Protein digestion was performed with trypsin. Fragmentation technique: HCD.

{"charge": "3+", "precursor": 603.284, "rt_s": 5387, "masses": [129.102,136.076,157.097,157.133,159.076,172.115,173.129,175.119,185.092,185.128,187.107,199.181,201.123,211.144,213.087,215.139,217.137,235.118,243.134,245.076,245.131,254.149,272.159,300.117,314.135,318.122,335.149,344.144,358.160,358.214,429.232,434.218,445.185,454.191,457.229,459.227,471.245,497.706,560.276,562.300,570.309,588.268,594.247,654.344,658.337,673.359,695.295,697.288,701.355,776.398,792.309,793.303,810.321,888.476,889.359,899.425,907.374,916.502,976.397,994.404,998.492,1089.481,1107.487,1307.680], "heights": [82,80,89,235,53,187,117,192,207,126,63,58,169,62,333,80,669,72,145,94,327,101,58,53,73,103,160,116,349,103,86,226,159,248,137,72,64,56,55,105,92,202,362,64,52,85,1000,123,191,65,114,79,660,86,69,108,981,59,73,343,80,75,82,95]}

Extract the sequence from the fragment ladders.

The precursor at m/z 603.284, charge 3+, has a neutral mass of 1806.830 Da.

Reading from the C-terminal end, the y series starts at water plus a proton (19.018):
y1 175.119: +156.101 = R
y2 335.149: +160.030 = C(+57.02)
y3 434.218: +99.069 = V
y4 594.247: +160.029 = C(+57.02)
y5 695.295: +101.048 = T
y6 810.321: +115.026 = D
y7 907.374: +97.053 = P
y8 994.404: +87.030 = S
y9 1107.487: +113.083 = L/I
MH+ exceeds the last y ion by 700.35, corresponding to a stretch of undetermined residues

b ions read from the N-terminal end; the starting point is a proton (1.007):
b2 245.131: +244.124 = a gap consistent with F + P, or L/I + M
b3 358.214: +113.083 = L/I
b(n) 701.355: +343.141 = a stretch of undetermined residues

Together the steps give <244.124>L<343.141>LSPDTC(+57.02)VC(+57.02)R, with each open stretch written as its mass. Each L may be isoleucine.

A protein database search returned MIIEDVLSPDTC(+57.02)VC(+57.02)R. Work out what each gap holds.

244.124: MI, 244.125 by calculation
343.141: EDV, 343.138 by calculation
Calculated mass 1806.831 Da; observed 1806.830 Da.

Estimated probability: 0.99
Ion assignments:
m/z 157.097: internal-SP-CO
m/z 173.129: internal-LS-CO
m/z 175.119: y1
m/z 185.092: internal-SP
m/z 201.123: internal-LS
m/z 213.087: internal-PD
m/z 215.139: internal-IE-CO
m/z 217.137: a2
m/z 243.134: internal-IE
m/z 245.076: internal-ED
m/z 245.131: b2
m/z 300.117: internal-SPD
m/z 314.135: internal-PDT
m/z 318.122: y2-NH3
m/z 335.149: y2
m/z 344.144: internal-EDV
m/z 358.160: internal-IED
m/z 358.214: b3
m/z 434.218: y3
m/z 445.185: y7-H2O++
m/z 454.191: y7++
m/z 457.229: internal-IEDV
m/z 471.245: internal-IIED
m/z 497.706: y8++
m/z 594.247: y4
m/z 673.359: a6
m/z 695.295: y5
m/z 701.355: b6
m/z 792.309: y6-H2O
m/z 810.321: y6
m/z 889.359: y7-H2O
m/z 907.374: y7
m/z 976.397: y8-H2O
m/z 994.404: y8
m/z 1089.481: y9-H2O
m/z 1107.487: y9